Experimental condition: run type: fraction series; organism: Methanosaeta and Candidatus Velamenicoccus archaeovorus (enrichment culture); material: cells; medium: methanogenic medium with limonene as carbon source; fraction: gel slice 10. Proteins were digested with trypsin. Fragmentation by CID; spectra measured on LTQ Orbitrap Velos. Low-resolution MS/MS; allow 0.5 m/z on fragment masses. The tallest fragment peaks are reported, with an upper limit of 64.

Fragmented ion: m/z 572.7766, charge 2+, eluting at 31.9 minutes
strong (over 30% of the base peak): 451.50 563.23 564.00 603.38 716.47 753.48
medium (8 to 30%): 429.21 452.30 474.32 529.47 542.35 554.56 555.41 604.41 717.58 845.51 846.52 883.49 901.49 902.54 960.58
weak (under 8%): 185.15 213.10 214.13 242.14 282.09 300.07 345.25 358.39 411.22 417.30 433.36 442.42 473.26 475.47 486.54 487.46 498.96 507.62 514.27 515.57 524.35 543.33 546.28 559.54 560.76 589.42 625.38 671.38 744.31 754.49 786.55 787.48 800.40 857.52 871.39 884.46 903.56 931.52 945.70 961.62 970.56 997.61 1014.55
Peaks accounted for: 345.25 y3; 474.32 y4; 603.38 y5; 716.47 y6; 845.51 y7; 960.58 y8; 529.47 y9++; 185.15 b2; 429.21 b4; 542.35 b5; 671.38 b6; 800.40 b7; 871.39 b8; 970.56 b9; 282.09 b3-H2O; 411.22 b4-H2O; 524.35 b5-H2O; 514.27 a5; 475.47 y4 13C; 543.33 b5 13C; 604.41 y5 13C; 961.62 y8 13C
Ranking: {"SPDEIEEAVR": "99%"}
Modified residues: none; Calculated monoisotopic mass: 1143.5408 Da